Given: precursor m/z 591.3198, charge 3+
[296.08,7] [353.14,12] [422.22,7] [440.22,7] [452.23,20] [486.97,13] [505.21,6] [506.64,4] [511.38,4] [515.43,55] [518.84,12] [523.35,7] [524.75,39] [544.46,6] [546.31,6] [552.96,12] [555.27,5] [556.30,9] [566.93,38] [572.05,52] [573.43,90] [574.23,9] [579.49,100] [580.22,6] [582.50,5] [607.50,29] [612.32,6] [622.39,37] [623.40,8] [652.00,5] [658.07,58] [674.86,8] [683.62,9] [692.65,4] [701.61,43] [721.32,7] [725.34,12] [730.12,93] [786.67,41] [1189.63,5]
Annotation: 452.23 [y(4)], 622.39 [y(6) +GI], 721.32 [y(7) +V], 486.97 [y(9)++ +HN], 515.43 [y(10)++ +G], 572.05 [y(11)++ +I], 607.50 [y(12)++ +A], 658.07 [y(13)++ +T], 701.61 [y(14)++ +S], 730.12 [y(15)++ +G], 786.67 [y(16)++ +L], 524.75 [y(16)+++], 296.08 [b(3)-H2O], 353.14 [b(4)-H2O], 440.22 [b(5)-H2O], 612.32 [b(7)-H2O], 725.34 [b(8)-H2O], 566.93 [b(12)-H2O++], 1189.63 [b(13)-H2O], 652.00 [b(14)-H2O++], 518.84 [y(16)-H2O+++ or b(16)+++], 623.40 [y(6) iso1]
Sequences that fit: {"EALGSTAIGHNVGIPHAK": 0.99}
Chemical formula: C77H126N24O24
Share of listed intensity explained: 67%
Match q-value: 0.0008

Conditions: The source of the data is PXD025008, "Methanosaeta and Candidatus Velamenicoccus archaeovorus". Protease used: trypsin. The peptide ions were fragmented by CID; the mass spectrometer was LTQ Orbitrap Velos. Low-resolution MS/MS; allow 0.5 m/z on fragment masses.